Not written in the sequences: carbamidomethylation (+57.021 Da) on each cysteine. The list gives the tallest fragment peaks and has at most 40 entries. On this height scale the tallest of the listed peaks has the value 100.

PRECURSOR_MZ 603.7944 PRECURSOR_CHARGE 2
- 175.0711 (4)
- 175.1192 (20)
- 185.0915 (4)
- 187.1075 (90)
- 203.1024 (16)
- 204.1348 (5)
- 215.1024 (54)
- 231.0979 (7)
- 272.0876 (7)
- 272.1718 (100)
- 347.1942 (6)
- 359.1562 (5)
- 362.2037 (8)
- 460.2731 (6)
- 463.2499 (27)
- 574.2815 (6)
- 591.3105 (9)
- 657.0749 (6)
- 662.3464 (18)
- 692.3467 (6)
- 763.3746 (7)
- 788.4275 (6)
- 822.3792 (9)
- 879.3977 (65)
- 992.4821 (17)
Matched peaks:
mz,ion
204.1348,y(2) +GK
362.2037,y(4) +GT
463.2499,y(5) +T
591.3105,y(6) +Q
662.3464,y(7) +A
822.3792,y(8) +C
879.3977,y(9) +G
992.4821,y(10) +L
215.1024,b(2) +DV
574.2815,y(6)-NH3
187.1075,a(2)
Candidates, best first: {"DVLGCAQTGTGK": "uncertain, 50%", "DVIGCAQTGTGK": "uncertain, 50%"}
These differ only by I and L, which have the same mass.

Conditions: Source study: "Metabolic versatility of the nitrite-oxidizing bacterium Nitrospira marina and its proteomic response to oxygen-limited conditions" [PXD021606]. The material is from Nitrospira marina Nb-295. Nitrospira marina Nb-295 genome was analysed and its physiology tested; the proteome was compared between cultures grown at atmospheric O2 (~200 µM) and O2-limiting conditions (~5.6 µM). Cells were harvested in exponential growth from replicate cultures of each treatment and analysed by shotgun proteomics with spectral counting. Sample details: strain: Nb-295; material: cells. The peptides come from proteins digested with trypsin. Spectrometer: Q Exactive.